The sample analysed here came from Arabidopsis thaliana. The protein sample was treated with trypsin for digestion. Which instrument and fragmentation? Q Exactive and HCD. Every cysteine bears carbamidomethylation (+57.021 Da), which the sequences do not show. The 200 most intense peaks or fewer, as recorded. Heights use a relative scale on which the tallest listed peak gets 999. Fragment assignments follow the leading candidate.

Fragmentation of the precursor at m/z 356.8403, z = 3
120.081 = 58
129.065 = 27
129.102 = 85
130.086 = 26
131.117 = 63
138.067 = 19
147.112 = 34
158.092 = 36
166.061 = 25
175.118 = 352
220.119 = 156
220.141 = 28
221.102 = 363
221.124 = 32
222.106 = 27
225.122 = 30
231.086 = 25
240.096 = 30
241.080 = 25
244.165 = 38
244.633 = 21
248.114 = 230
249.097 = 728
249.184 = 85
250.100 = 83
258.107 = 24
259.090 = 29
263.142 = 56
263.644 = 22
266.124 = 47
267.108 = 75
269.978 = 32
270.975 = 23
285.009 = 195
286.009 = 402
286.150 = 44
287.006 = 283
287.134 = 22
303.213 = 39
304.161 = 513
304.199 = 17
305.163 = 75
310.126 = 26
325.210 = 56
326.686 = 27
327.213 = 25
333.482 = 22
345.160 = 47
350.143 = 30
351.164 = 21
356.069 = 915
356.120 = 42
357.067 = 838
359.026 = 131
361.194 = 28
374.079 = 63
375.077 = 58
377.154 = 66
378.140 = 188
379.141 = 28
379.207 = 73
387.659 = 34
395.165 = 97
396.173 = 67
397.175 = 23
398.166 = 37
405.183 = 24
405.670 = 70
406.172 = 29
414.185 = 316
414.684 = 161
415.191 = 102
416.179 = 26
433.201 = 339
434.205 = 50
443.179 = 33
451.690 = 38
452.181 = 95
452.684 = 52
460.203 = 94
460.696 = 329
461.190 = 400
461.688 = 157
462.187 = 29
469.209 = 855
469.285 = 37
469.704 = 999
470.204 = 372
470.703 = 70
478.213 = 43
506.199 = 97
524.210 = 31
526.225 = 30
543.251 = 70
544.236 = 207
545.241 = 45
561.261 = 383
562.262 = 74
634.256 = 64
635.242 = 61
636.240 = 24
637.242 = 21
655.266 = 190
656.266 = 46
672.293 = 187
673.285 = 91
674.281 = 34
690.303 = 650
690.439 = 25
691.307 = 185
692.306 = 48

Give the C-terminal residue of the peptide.
Residue: arginine (R).

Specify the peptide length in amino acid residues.
8 residues in total.

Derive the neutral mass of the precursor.
Neutral mass: 1067.499 Da; formula: (m/z − 1.00728) × 3.

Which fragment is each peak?
| m/z | ion |
|---|---|
| 469.704 | y7-NH3++ |
| 469.209 | y7-H2O++ |
| 249.097 | internal-HE-H2O |
| 690.303 | y5 |
| 304.161 | y2 |
| 561.261 | y4 |
| 470.204 | y7-NH3++ 13C |
| 175.118 | y1 |
| 433.201 | y3 |
| 414.185 | y6++ |
| 544.236 | y4-NH3 |
| 672.293 | y5-H2O |
| 691.307 | y5 13C |
| 414.684 | y6++ 13C |
| 415.191 | y3-H2O |
| 395.165 | internal-QHE |
| 250.100 | internal-HE-H2O 13C |
| 305.163 | y2 13C |
| 267.108 | internal-HE |
| 562.262 | y4 13C |
| 379.207 | b3 |
| 470.703 | y7-NH3++ 13C2 |
| 543.251 | y4-H2O |
| 405.670 | y6-NH3++ |
| 377.154 | internal-QHE-H2O |
| 434.205 | y3 13C |
| 692.306 | y5 13C2 |
| 266.124 | internal-QH |
| 545.241 | y4-NH3 13C |
| 286.150 | y2-H2O |
| 478.213 | y7++ |
| 158.092 | y1-NH3 |
| 524.210 | internal-HEQE |
| 240.096 | internal-EQ-H2O |
| 225.122 | b2-NH3 |
| 406.172 | y6-NH3++ 13C |
| 259.090 | internal-EE |
| 361.194 | b3-H2O |
| 416.179 | y3-NH3 |
| 241.080 | internal-EE-H2O |
| 258.107 | internal-EQ |
| 405.183 | y6-H2O++ |
| 287.134 | y2-NH3 |
| 351.164 | p-NH3+++ |

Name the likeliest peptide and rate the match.
1. LQHEQEER | secure, 99%